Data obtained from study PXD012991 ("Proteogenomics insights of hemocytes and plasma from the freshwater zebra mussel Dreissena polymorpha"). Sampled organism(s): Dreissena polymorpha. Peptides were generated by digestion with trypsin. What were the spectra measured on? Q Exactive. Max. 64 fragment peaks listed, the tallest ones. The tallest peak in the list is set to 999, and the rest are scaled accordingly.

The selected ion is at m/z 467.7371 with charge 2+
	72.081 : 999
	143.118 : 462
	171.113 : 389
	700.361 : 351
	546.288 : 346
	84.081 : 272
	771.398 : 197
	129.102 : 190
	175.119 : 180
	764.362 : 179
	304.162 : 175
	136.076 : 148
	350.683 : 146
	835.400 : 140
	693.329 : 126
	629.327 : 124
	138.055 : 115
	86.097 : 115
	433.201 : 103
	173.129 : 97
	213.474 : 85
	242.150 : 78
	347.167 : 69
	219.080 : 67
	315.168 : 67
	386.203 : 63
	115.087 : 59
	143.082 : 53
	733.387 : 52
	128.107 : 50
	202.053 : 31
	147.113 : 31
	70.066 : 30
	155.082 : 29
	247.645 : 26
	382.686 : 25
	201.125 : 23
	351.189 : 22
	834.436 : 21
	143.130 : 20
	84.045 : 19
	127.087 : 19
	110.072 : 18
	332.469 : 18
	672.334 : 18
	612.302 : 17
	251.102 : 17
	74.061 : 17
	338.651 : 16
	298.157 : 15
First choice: VAAM[Oxidation]LEER (very strong)
Mass error: +0.7 ppm; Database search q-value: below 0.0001; Taxon: Dreissena polymorpha; Measured neutral mass: 933.460 Da
Annotated peaks:
72.081,immonium V
84.045,immonium E-H2O
86.097,immonium L/I
115.087,int. AA-CO
143.082,int. AA
143.118,a2
171.113,b2
175.119,y1
219.080,int. AM[Oxidation]
242.150,b3
304.162,y2
315.168,y5-CH4SO++
338.651,y5-NH3++
347.167,y5++
350.683,y6-CH4SO++
382.686,y6++
433.201,y3
546.288,y4
629.327,y5-CH4SO
693.329,y5
700.361,y6-CH4SO
764.362,y6
771.398,y7-CH4SO
835.400,y7